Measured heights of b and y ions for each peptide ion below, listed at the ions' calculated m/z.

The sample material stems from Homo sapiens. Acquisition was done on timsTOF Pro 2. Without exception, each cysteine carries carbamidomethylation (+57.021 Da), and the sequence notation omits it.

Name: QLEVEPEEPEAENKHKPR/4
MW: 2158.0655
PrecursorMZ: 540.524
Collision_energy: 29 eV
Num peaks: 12
371.193 63 b3
400.267 120 y3
454.757 209 y7++
470.261 183 b4
490.275 68 y8++
554.797 188 y9++
599.304 120 b5
603.323 999 y10++
825.399 131 b7
959.469 241 y16++
979.543 115 y8
1108.586 241 y9

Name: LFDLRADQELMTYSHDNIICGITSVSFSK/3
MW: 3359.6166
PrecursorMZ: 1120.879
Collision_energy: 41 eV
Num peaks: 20
645.372 328 b5
654.346 164 y6
666.834 492 b11++
716.409 388 b6
798.890 895 b13++
839.417 194 y15++
925.499 597 y9
964.465 716 y17++
968.449 537 b16++
1014.988 194 y18++
1025.470 656 b17++
1085.530 164 y10
1088.537 999 b9
1138.554 567 b19++
1198.614 164 y11
1218.570 164 b20++
1265.601 477 y22++
1303.623 671 b22++
1311.698 656 y12
1540.768 149 y14

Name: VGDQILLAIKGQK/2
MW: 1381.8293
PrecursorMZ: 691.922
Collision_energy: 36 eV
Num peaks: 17
272.124 691 b3
275.171 100 y2
332.193 791 y3
400.183 591 b4
460.288 999 y4
513.267 508 b5
573.372 383 y5
626.351 200 b6
644.409 316 y6
757.493 483 y7
810.472 200 b8
870.577 250 y8
983.661 208 y9
1111.720 316 y10
1226.747 250 y11
1236.731 166 b12
1283.768 391 y12

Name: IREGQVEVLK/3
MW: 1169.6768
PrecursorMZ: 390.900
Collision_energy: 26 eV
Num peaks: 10
260.197 389 y2
359.265 708 y3
399.235 402 b3
456.251 680 b8++
456.257 694 b4
488.308 652 y4
584.315 999 b5
587.376 278 y5
683.383 166 b6
812.426 583 b7

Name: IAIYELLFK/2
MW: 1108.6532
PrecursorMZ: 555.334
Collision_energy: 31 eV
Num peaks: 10
294.181 510 y2
298.213 109 b3
407.265 465 y3
520.349 449 y4
590.318 667 b5
649.392 615 y5
703.403 93 b6
812.455 999 y6
925.539 510 y7
996.576 324 y8

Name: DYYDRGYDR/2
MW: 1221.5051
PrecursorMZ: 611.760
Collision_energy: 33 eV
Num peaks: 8
279.098 371 b2
290.146 999 y2
442.161 307 b3
510.231 333 y4
557.188 269 b4
713.289 500 b5
933.374 602 b7
1048.401 141 b8

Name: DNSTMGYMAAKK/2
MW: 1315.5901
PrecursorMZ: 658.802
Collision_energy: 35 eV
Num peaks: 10
230.077 202 b2
275.208 298 y2
317.109 88 b3
417.282 701 y4
418.157 228 b4
548.323 219 y5
768.407 999 y7
899.448 315 y8
1000.495 561 y9
1087.527 394 y10

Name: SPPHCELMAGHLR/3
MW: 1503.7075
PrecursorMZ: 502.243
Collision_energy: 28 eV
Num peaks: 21
213.135 325 y3++
277.164 349 y5++
288.203 349 y2
354.642 296 b6++
399.226 301 y7++
411.184 313 b7++
419.204 177 b4
425.262 378 y3
482.283 538 y4
512.223 290 b9++
553.320 999 y5
579.234 124 b5
612.292 556 y10++
660.819 431 y11++
684.361 538 y6
708.277 189 b6
709.345 325 y12++
797.445 355 y7
821.361 343 b7
926.488 65 y8
1086.518 207 y9